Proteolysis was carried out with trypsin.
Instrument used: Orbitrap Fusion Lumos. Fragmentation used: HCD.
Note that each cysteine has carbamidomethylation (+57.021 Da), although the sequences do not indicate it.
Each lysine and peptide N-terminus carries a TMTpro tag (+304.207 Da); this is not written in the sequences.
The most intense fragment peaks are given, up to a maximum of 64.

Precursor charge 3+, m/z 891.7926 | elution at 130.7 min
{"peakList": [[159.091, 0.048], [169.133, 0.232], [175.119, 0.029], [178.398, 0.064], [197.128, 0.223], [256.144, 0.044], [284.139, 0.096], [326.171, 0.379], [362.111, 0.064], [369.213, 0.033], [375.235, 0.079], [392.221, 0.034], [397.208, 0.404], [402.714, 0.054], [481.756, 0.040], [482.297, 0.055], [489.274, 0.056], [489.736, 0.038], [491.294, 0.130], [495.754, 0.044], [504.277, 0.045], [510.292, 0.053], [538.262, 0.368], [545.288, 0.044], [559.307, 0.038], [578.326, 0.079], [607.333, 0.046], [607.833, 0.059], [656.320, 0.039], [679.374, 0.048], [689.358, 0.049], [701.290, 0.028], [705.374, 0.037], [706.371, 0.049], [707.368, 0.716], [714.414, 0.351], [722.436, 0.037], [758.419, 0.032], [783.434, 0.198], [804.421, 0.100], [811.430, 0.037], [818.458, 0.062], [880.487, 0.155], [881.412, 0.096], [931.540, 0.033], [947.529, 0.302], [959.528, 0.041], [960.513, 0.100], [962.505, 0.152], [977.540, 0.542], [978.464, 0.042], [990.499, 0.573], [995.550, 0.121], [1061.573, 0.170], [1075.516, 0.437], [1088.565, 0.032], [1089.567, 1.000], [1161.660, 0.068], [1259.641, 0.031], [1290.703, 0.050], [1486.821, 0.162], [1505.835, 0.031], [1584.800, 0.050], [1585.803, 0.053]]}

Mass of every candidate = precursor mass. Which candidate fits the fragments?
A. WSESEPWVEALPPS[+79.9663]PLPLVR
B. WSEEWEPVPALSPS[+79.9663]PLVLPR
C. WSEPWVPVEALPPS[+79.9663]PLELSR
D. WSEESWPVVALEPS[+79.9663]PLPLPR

Candidate C.

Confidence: 99%
Ion assignments: Imm-W (159.091); VP-CO internal (169.133); y1 (175.119); VP internal (197.128); PW-CO internal (256.144); PW internal (284.139); PVE internal (326.171); PPS[+79.9663] internal (362.111); y3 (375.235); y7-H3PO4++ (392.221); PVEA internal (397.208); y9-H3PO4++ (489.274); y8++ (489.736); b1 (491.294); y4 (504.277); PVEAL internal (510.292); y9++ (538.262); b2 (578.326); a3 (679.374); b3-H2O (689.358); PPS[+79.9663]PLE internal (701.290); b3 (707.368); y6 (714.414); y7-H3PO4 (783.434); b4 (804.421); y8-H3PO4 (880.487); y7 (881.412); a5 (962.505); y9-H3PO4 (977.540); y8 (978.464); b5 (990.499); a6 (1061.573); y9 (1075.516); b6 (1089.567); y11-H3PO4 (1161.660); y11 (1259.641); y12-H3PO4 (1290.703); y14-H3PO4 (1486.821); y14 (1584.800); y14 13C (1585.803)